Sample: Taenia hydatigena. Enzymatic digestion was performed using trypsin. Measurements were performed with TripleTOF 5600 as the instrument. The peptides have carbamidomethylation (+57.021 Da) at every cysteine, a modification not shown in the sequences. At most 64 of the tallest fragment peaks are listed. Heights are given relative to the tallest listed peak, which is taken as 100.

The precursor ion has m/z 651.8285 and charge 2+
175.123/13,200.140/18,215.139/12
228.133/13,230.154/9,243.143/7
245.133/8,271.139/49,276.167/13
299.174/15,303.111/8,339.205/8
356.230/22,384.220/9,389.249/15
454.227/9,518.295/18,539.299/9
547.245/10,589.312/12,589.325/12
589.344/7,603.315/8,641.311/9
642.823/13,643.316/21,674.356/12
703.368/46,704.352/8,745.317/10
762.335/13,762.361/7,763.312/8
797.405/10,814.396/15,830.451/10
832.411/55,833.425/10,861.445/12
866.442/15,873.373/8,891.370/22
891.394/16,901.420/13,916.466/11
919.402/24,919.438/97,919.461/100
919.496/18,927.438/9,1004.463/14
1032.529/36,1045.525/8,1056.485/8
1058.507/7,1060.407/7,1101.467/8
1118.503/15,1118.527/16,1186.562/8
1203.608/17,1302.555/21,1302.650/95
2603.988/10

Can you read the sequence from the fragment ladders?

The precursor m/z of 651.8285 at charge 2+ translates to a neutral mass of 1301.642 Da.

Take water plus a proton (19.018) as the start and read the y series from the C-terminus:
y2 276.167: +257.149 = a gap, perhaps E + K, or R + T
y3 389.249: +113.082 = L/I
y4 518.295: +129.046 = E
y5 589.325: +71.030 = A
y6 703.368: +114.043 = N
y7 832.411: +129.043 = E
y8 919.438: +87.027 = S
y9 1032.529: +113.091 = L/I
y11 1203.608: +171.079 = a gap, perhaps G + N
Final y -> MH+: 99.04 = V

The b ions, taken from the N-terminus, build up from a proton (1.007):
b ion 271.139: +270.132 = a gap, perhaps N + R
b ion 384.220: +113.081 = L/I

Result: V{171.079}LSENAEL{257.149}, incomplete where a mass is shown. Each L may be isoleucine.

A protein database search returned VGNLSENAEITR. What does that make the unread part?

Gap 171.079 -> GN (171.064)
Gap 257.149 -> TR (257.149)
The peptide's calculated mass is 1301.658 Da.

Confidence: strong
Ions assigned: a3 at 243.143, b3 at 271.139, y2 at 276.167, a4 at 356.230, b4 at 384.220, y3 at 389.249, b5-17 at 454.227, y4 at 518.295, y5 at 589.325, precursor-18^2 at 642.823, precursor-17^2 at 643.316, y6 at 703.368, y7-18 at 814.396, y7 at 832.411, y8-18 at 901.420, y8 at 919.438, y9 at 1032.529, y11-17 at 1186.562, y11 at 1203.608, precursor at 1302.650